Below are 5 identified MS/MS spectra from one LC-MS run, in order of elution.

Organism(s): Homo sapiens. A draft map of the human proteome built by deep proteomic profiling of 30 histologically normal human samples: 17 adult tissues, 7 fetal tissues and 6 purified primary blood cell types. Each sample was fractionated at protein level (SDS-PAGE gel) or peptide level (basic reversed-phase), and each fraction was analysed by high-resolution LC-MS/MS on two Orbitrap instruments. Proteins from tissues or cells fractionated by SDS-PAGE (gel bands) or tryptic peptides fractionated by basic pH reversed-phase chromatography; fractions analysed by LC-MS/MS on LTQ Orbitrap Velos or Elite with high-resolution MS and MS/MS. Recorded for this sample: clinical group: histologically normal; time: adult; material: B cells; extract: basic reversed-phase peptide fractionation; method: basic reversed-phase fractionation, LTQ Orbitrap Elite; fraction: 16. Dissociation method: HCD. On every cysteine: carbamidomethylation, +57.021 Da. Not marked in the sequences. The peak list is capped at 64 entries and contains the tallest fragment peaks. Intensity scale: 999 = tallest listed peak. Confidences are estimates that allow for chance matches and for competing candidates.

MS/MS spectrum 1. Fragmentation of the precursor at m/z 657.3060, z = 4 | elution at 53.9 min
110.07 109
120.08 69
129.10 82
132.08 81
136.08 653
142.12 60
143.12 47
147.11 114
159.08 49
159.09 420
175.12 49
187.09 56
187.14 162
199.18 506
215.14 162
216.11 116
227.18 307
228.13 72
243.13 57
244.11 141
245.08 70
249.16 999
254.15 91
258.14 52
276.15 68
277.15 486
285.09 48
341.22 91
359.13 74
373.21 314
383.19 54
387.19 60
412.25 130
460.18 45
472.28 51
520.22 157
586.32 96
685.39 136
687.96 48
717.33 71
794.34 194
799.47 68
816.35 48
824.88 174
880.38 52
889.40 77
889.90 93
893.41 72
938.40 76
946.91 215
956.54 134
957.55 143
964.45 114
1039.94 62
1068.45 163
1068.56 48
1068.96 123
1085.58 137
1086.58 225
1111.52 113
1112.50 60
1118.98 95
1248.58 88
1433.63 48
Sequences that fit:
1. IYLTGWDESQANHFAVHHDEEK (confident, 99%)
Assigned peaks: 110.07 [immonium H], 120.08 [immonium F], 129.10 [y1-18], 136.08 [immonium Y], 147.11 [y1], 159.08 [int. TG], 159.09 [immonium W], 187.14 [int. LT-28], 215.14 [int. LT], 216.11 [int. GW-28], 244.11 [int. GW], 245.08 [int. DE], 249.16 [a2], 258.14 [y2-18], 276.15 [y2], 277.15 [b2], 359.13 [int. GWD], 387.19 [y3-18], 460.18 [int. TGWD], 520.22 [y4], 717.33 [y12(2+)], 794.34 [y6], 824.88 [y14(2+)], 889.40 [y15(2+)], 889.90 [y15(2+) M+1], 893.41 [y7], 938.40 [y16-17(2+)], 946.91 [y16(2+)], 964.45 [y8], 1039.94 [y17(2+)], 1111.52 [y9], 1118.98 [y19(2+)], 1248.58 [y10]

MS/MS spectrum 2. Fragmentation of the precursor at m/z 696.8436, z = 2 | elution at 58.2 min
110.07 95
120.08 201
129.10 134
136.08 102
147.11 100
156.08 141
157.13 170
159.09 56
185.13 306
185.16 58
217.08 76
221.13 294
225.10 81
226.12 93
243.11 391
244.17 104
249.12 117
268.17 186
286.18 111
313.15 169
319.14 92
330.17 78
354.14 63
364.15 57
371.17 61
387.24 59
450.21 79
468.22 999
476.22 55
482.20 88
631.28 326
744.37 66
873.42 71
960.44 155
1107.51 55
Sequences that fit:
1. LATFSEIYPQSH (confident, 99%)
Assigned peaks: 110.07 [immonium H], 120.08 [immonium F], 136.08 [immonium Y], 156.08 [y1], 157.13 [a2], 185.13 [b2], 217.08 [int. SE], 221.13 [int. TF-28], 225.10 [y2-18], 226.12 [int. PQ], 243.11 [y2], 249.12 [int. TF], 268.17 [b3-18], 286.18 [b3], 313.15 [int. PQS], 330.17 [int. SEI], 354.14 [y3-17], 364.15 [int. FSE], 371.17 [y3], 450.21 [y4-18], 468.22 [y4], 476.22 [int. YPQS], 631.28 [y5], 744.37 [y6], 873.42 [y7], 960.44 [y8], 1107.51 [y9]

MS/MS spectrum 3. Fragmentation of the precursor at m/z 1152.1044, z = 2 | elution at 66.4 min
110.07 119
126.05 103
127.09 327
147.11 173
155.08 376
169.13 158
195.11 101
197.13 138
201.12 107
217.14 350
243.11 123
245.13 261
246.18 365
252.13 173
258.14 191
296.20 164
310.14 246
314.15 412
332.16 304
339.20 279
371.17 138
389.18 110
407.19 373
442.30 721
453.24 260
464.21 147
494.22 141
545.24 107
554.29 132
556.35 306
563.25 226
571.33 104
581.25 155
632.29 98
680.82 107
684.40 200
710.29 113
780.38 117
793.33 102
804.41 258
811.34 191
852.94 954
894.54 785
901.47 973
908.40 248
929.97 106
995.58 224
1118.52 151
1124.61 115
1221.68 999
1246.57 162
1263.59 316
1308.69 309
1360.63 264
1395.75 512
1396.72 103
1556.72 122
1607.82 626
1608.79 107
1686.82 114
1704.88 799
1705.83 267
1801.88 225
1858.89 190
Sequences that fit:
1. MLSLGPPPDSSPETPIQNPVVK (confident, 99%)
Assigned peaks: 127.09 [int. GP-28], 147.11 [y1], 155.08 [int. GP], 169.13 [int. PV-28], 195.11 [int. PP], 197.13 [int. PV], 201.12 [int. LS], 217.14 [a2], 243.11 [int. QN], 245.13 [b2], 246.18 [y2], 252.13 [int. GPP], 258.14 [int. SLG], 296.20 [int. PVV], 310.14 [int. PPD], 314.15 [b3-18], 332.16 [b3], 339.20 [int. PIQ], 407.19 [int. PPPD], 442.30 [y4], 453.24 [int. PIQN], 494.22 [int. PPPDS], 556.35 [y5], 581.25 [int. PPPDSS], 684.40 [y6], 804.41 [y15(2+)], 852.94 [y16(2+)], 894.54 [y8], 901.47 [y17(2+)], 929.97 [y18(2+)], 995.58 [y9], 1221.68 [y11], 1395.75 [y13], 1607.82 [y15], 1704.88 [y16]

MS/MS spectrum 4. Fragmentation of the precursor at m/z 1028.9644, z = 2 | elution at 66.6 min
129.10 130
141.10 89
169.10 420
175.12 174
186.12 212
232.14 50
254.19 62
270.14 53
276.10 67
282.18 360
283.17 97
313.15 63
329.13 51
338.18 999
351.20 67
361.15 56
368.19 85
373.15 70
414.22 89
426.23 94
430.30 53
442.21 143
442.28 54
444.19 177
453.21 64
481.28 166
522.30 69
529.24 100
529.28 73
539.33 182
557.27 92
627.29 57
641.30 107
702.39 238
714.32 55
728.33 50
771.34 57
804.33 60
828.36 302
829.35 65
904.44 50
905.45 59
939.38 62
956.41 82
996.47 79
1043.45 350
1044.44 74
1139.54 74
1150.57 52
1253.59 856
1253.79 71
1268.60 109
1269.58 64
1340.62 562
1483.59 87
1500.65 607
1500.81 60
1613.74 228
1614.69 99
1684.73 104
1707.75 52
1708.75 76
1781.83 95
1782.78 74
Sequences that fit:
1. SGMPALCSPISQGGGGFDYR (confident, 99%)
Assigned peaks: 141.10 [int. PA-28], 169.10 [int. PA], 175.12 [y1], 276.10 [b3], 282.18 [int. PAL], 338.18 [y2], 361.15 [int. LCS], 373.15 [b4], 426.23 [int. PISQ], 442.21 [int. PALC], 444.19 [b5], 453.21 [y3], 529.24 [int. PALCS], 529.28 [a6], 557.27 [b6], 627.29 [y12(2+)], 714.32 [y6], 771.34 [y7], 804.33 [b8], 828.36 [y8], 956.41 [y9], 996.47 [b10-18], 1043.45 [y10], 1253.59 [y12], 1340.62 [y13], 1500.65 [y14], 1613.74 [y15], 1781.83 [y17]

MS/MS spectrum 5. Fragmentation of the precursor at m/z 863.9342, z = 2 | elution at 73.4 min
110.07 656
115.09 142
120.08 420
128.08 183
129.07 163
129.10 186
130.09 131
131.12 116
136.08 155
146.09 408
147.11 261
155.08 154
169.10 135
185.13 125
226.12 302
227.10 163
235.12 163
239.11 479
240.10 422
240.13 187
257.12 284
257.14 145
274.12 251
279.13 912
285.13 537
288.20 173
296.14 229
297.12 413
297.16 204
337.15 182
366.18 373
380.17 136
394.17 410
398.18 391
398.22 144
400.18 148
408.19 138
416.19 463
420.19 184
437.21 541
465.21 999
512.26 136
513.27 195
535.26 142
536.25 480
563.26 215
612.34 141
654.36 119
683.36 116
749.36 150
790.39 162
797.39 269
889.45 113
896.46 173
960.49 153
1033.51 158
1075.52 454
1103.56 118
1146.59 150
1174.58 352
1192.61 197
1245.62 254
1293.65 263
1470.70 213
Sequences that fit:
1. QQGPAAVDAVNIFHPY (confident, 99%)
Assigned peaks: 110.07 [immonium H], 120.08 [immonium F], 136.08 [immonium Y], 155.08 [int. GP], 169.10 [int. PA], 226.12 [int. GPA], 235.12 [int. HP], 239.11 [b2-18], 240.10 [b2-17], 240.13 [int. PAA], 257.12 [b2], 257.14 [int. FH-28], 279.13 [y2], 285.13 [int. FH], 296.14 [b3-18], 297.12 [b3-17], 297.16 [int. GPAA], 394.17 [b4-17], 398.18 [y3-18], 398.22 [int. IFH], 400.18 [int. DAVN], 416.19 [y3], 465.21 [b5-17], 512.26 [int. NIFH], 535.26 [b6-18], 536.25 [b6-17], 563.26 [y4], 749.36 [b8-18], 790.39 [y6], 889.45 [y7], 960.49 [y8], 1033.51 [b11-18], 1075.52 [y9], 1146.59 [b12-18], 1174.58 [y10], 1245.62 [y11], 1293.65 [b13-18]